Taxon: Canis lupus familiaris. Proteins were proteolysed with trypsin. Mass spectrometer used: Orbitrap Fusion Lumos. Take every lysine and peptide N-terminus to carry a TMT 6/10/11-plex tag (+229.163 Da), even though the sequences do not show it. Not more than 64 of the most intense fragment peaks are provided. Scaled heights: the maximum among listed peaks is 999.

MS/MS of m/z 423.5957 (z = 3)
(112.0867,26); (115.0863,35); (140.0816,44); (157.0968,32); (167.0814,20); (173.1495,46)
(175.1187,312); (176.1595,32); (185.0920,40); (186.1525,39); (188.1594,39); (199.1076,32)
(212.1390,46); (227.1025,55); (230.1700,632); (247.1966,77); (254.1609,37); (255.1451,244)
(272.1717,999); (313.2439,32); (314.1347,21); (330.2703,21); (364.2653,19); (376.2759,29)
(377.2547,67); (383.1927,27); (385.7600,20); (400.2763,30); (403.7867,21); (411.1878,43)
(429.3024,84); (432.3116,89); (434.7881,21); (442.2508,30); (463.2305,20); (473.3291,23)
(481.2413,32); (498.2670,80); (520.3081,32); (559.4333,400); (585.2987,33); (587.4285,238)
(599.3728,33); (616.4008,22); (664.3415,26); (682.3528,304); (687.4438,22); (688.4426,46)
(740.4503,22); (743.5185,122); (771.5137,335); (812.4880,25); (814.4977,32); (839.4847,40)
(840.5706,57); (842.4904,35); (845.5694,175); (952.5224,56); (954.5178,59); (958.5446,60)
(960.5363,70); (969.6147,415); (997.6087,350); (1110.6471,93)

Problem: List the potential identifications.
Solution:
- KPSPEPR (confidence 99%)

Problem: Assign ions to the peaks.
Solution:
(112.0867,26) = imm R-17; (115.0863,35) = unknown; (140.0816,44) = unknown; (157.0968,32) = internal PS-28; (167.0814,20) = internal PS-18; (173.1495,46) = unknown
(175.1187,312) = y1; (176.1595,32) = unknown; (185.0920,40) = internal PS; (186.1525,39) = unknown; (188.1594,39) = unknown; (199.1076,32) = internal PE-28
(212.1390,46) = unknown; (227.1025,55) = internal PE; (230.1700,632) = whole tag; (247.1966,77) = unknown; (254.1609,37) = y2-18; (255.1451,244) = y2-17
(272.1717,999) = y2; (313.2439,32) = unknown; (314.1347,21) = internal SPE; (330.2703,21) = unknown; (364.2653,19) = unknown; (376.2759,29) = unknown
(377.2547,67) = b3-18^2; (383.1927,27) = unknown; (385.7600,20) = unknown; (400.2763,30) = unknown; (403.7867,21) = unknown; (411.1878,43) = internal PSPE
(429.3024,84) = unknown; (432.3116,89) = unknown; (434.7881,21) = b4^2; (442.2508,30) = unknown; (463.2305,20) = unknown; (473.3291,23) = unknown
(481.2413,32) = y4-17; (498.2670,80) = y4; (520.3081,32) = unknown; (559.4333,400) = a1; (585.2987,33) = y5; (587.4285,238) = b1
(599.3728,33) = unknown; (616.4008,22) = unknown; (664.3415,26) = y6-18; (682.3528,304) = y6; (687.4438,22) = unknown; (688.4426,46) = unknown
(740.4503,22) = unknown; (743.5185,122) = a3; (771.5137,335) = b3; (812.4880,25) = unknown; (814.4977,32) = unknown; (839.4847,40) = unknown
(840.5706,57) = unknown; (842.4904,35) = unknown; (845.5694,175) = unknown; (952.5224,56) = unknown; (954.5178,59) = unknown; (958.5446,60) = unknown
(960.5363,70) = unknown; (969.6147,415) = a5; (997.6087,350) = b5; (1110.6471,93) = unknown